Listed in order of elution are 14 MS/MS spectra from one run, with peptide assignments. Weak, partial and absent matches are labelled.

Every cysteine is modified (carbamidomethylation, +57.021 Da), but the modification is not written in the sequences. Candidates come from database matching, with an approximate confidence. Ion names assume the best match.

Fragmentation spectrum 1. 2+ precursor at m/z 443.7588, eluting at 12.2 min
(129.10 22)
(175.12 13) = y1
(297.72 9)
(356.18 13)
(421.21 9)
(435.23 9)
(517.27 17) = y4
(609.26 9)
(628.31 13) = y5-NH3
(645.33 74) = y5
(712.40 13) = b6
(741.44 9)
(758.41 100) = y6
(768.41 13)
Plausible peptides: {"KLQNLDR": 0.99}
Theoretical neutral mass: 885.5032 Da; Explained intensity: 71%; Taxon: Mus musculus

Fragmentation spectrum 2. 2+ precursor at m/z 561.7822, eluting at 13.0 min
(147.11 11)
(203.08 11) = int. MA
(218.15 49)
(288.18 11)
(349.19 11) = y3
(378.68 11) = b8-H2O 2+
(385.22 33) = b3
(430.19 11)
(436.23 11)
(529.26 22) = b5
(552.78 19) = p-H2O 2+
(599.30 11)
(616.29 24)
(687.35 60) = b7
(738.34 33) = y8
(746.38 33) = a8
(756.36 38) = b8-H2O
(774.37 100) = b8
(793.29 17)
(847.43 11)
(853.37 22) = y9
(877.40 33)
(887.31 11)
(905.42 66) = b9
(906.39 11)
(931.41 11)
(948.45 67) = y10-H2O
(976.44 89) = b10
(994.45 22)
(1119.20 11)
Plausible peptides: {"RLDSGSASMAK": 0.99}
Theoretical neutral mass: 1121.5499 Da; Explained intensity: 71%; Taxon: Mus musculus

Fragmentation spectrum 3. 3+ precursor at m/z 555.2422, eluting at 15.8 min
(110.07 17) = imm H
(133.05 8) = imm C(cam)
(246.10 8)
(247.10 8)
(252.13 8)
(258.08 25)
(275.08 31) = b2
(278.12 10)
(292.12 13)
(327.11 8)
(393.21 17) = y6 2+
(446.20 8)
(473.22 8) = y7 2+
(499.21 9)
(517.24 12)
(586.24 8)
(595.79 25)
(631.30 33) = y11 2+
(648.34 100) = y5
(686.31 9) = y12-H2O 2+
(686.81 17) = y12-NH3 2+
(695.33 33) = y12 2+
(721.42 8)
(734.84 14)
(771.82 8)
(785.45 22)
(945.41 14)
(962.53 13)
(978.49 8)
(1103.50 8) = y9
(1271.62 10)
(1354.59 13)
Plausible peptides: {"NCQASGTCHPTQFR": 0.90}
Theoretical neutral mass: 1662.6991 Da; Explained intensity: 52%; Taxon: Mus musculus

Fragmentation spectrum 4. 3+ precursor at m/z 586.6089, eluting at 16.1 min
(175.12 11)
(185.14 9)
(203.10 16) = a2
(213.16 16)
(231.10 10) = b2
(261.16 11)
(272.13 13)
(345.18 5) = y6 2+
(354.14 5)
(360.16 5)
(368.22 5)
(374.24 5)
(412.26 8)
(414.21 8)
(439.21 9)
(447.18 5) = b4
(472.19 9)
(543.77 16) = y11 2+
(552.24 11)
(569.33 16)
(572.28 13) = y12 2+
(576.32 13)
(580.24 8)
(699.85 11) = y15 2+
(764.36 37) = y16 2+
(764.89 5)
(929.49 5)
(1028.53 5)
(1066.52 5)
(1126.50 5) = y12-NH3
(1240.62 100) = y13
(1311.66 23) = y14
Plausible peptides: {"TEESAPGPGGADAASERR": 0.90}
Theoretical neutral mass: 1756.7976 Da; Explained intensity: 57%; Taxon: Mus musculus

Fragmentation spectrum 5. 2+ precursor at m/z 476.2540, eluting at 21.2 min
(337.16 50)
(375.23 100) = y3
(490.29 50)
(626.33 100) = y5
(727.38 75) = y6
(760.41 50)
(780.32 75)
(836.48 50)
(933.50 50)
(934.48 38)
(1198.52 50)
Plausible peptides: {"[-17.0265]-QLTHNSIR": 0.90}
Theoretical neutral mass: 950.4934 Da; Explained intensity: 40%; Taxon: Mus musculus

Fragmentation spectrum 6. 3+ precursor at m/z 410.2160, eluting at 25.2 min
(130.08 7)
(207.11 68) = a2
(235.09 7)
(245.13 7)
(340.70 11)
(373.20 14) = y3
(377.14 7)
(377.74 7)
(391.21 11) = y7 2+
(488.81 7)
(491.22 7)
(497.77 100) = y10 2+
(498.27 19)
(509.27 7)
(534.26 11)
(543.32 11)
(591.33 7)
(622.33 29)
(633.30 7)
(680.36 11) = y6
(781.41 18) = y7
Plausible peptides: {"SFGGVTHGLPEK": 0.90}
Theoretical neutral mass: 1227.6248 Da; Explained intensity: 59%; Taxon: Mus musculus

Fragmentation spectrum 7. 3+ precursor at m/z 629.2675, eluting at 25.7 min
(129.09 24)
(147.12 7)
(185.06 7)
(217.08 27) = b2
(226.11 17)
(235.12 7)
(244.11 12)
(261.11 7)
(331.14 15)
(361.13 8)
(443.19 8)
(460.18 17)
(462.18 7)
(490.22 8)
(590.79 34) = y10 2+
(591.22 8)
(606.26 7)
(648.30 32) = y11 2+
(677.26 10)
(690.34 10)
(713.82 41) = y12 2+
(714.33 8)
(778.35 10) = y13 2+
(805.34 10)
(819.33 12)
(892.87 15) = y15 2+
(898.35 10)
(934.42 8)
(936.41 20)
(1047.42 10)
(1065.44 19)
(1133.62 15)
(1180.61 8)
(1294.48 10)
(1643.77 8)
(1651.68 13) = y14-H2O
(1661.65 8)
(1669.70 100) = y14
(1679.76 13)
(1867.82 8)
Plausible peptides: {"TDNEMDSRPSFDETNK": 0.90}
Theoretical neutral mass: 1884.7796 Da; Explained intensity: 44%; Taxon: Mus musculus

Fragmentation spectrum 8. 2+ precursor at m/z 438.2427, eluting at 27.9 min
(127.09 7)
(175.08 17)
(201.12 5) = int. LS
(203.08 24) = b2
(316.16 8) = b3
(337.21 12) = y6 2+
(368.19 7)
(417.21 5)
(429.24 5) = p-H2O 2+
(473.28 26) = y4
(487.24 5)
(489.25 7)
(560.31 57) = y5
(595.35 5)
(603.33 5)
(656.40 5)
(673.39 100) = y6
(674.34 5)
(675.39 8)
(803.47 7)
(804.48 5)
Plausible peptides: {"AMLSANIR": 0.65}

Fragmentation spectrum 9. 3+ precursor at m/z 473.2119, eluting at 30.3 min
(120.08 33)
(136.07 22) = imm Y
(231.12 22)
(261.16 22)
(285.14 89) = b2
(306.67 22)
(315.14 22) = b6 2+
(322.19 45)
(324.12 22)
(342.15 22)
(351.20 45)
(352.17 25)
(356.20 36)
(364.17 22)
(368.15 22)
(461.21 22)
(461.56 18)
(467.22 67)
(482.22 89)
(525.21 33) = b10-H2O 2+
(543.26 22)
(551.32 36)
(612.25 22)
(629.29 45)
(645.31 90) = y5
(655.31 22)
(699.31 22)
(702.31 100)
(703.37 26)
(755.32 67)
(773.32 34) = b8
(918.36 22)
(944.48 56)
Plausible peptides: {"FHTEGGSGYMGFK": 0.90}
Theoretical neutral mass: 1416.6132 Da; Explained intensity: 23%; Taxon: Mus musculus

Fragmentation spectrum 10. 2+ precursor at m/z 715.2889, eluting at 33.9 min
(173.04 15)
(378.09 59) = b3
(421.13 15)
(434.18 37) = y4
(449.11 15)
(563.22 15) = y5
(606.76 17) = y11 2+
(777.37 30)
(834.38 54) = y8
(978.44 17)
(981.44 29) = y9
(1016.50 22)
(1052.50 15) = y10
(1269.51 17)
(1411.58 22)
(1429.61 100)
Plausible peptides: {"CGCAFGTLEDDGK": 0.99}
Theoretical neutral mass: 1428.5650 Da; Explained intensity: 47%; Taxon: Mus musculus

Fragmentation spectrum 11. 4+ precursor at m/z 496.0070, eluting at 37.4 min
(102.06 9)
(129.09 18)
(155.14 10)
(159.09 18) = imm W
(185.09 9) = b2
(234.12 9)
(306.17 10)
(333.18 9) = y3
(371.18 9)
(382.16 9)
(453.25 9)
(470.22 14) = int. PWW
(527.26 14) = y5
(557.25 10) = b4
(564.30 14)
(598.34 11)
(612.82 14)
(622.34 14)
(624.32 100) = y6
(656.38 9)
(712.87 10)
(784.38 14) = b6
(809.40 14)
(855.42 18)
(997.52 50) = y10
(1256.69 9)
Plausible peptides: {"SPWWVQVTSTGKPGHASR": 0.90}
Theoretical neutral mass: 1979.9966 Da; Explained intensity: 55%; Taxon: Mus musculus

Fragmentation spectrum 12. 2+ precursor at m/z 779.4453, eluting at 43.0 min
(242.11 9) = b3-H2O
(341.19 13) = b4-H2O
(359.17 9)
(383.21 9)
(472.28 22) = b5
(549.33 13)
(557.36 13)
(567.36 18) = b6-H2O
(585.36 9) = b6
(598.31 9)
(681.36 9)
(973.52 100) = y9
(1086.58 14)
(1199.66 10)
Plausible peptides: {"TGTVLIPGTTQLTQK": 0.25, "RSVYLAAPDLLDPK": 0.25}
The fragments do not clearly separate these candidates.

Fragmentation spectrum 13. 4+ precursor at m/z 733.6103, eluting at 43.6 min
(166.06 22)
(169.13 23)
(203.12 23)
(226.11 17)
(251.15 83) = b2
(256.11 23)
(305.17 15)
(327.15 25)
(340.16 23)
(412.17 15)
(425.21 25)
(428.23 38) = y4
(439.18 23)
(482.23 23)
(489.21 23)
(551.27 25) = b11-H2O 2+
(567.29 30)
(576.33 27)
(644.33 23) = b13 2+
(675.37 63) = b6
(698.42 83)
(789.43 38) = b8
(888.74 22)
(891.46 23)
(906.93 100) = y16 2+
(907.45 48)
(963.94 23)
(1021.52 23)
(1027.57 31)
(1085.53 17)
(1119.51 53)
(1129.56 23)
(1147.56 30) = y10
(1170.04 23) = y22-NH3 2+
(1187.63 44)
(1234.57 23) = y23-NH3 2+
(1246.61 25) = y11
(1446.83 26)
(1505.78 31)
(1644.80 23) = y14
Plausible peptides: {"LHPVEVGGTDNPAFNHVELNFTDHSGK": 0.90}
Theoretical neutral mass: 2930.3947 Da; Explained intensity: 39%; Taxon: Mus musculus

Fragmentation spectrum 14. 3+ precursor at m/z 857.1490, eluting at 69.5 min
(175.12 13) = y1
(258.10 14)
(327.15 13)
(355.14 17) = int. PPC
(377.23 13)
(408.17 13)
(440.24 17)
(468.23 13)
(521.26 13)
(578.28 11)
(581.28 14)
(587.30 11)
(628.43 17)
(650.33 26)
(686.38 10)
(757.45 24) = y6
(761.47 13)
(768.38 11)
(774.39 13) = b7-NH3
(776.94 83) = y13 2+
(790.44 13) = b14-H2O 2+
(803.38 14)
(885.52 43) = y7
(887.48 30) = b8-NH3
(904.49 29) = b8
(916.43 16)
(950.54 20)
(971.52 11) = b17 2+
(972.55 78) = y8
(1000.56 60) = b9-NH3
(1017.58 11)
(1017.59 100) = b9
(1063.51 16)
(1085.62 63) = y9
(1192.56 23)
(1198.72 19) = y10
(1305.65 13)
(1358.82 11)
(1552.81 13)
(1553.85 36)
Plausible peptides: {"QQLNIHGLLPPCIISQELQVLR": 0.90}
Theoretical neutral mass: 2568.4210 Da; Explained intensity: 61%; Taxon: Mus musculus

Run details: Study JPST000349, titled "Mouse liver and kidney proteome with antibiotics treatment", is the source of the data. Taxon: Mus musculus. Sample details: material: kidney. Digestion enzyme: trypsin. Mass spectrometer used: TripleTOF 5600.